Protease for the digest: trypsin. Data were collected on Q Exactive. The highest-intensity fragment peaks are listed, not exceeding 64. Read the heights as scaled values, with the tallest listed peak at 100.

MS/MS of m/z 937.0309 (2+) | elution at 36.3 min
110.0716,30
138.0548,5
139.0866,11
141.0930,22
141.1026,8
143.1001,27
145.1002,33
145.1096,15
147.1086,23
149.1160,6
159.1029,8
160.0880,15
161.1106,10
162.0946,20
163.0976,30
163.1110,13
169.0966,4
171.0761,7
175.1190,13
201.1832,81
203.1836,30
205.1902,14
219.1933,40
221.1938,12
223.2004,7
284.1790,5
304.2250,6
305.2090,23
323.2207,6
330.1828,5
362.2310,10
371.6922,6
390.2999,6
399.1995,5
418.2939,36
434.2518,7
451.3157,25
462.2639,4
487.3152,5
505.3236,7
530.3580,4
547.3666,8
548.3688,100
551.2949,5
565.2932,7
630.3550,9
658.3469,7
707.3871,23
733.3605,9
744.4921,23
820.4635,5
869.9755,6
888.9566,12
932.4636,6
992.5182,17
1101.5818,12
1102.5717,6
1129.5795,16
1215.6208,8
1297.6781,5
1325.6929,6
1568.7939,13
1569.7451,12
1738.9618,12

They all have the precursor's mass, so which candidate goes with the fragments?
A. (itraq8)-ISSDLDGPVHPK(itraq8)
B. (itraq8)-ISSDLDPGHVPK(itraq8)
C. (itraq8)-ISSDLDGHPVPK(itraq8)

Candidate C: (itraq8)-ISSDLDGHPVPK(itraq8).

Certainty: near certain
Ions assigned: y1+ 451.3157, y2+ 548.3688, y4+ 744.4921, b1+ 418.2939, b2+ 505.3236, b4+ 707.3871, b5+ 820.4635, b7+ 992.5182, b8+ 1129.5795, b8++ 565.2932, b10+ 1325.6929, y2-H2O+ 530.3580, b2-H2O+ 487.3152, a1+ 390.2999, a8+ 1101.5818, immonium H 110.0716, intact tag 305.2090